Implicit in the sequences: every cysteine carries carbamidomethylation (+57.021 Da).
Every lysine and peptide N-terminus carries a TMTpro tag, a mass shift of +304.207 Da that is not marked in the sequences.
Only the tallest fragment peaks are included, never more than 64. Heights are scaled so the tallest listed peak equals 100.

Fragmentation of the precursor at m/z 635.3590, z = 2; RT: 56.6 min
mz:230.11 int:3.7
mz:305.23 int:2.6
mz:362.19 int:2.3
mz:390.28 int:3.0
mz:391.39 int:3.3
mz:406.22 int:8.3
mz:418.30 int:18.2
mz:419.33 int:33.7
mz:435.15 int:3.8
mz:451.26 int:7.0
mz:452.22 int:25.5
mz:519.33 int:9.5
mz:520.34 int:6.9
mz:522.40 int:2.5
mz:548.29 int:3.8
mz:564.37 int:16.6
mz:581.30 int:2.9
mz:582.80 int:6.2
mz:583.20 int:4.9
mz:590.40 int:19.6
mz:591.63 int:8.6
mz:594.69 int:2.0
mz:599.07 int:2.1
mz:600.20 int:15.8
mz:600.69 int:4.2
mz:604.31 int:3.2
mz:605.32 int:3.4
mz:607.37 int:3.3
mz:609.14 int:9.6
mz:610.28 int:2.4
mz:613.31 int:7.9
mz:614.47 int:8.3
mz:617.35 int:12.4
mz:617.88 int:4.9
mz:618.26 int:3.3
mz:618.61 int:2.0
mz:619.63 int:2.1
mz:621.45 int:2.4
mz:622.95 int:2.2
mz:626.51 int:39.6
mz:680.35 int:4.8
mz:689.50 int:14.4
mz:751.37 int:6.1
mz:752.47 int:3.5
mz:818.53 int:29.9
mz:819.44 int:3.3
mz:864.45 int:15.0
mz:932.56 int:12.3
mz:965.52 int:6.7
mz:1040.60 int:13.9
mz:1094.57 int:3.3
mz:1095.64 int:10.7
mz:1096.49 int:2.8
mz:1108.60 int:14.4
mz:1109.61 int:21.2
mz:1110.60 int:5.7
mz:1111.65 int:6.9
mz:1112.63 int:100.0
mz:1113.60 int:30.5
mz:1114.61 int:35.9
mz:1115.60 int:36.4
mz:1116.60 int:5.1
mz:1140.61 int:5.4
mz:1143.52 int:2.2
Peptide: TLAVENYR [99%]
Elemental formula: C50[13C]7H93N13[15N]2O17; Protein: Putative RecF protein (KY5_1621, A0A291Q4L9); Residues: 4-11; Taxon: Streptomyces formicae
Interpreted peaks:
b1: 406.22
y3-NH3: 435.15
y3: 452.22
b2: 519.33
y4: 581.30
b3: 590.40
p-H2O++: 626.51
y5: 680.35
b4: 689.50
y6: 751.37
y6 13C: 752.47
b5: 818.53
b5 13C: 819.44
y7: 864.45
b6: 932.56
b7: 1095.64
b7 13C: 1096.49

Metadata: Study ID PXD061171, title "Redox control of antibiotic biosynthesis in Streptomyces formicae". The origin of the sample is Streptomyces formicae. Sample conditions: material: whole-cell biomass; medium: SFM agar; time: 5 days growth. For digestion, trypsin was used. These are CID spectra acquired on Orbitrap Eclipse. Fragments were measured at unit resolution, so match them within 0.5 m/z.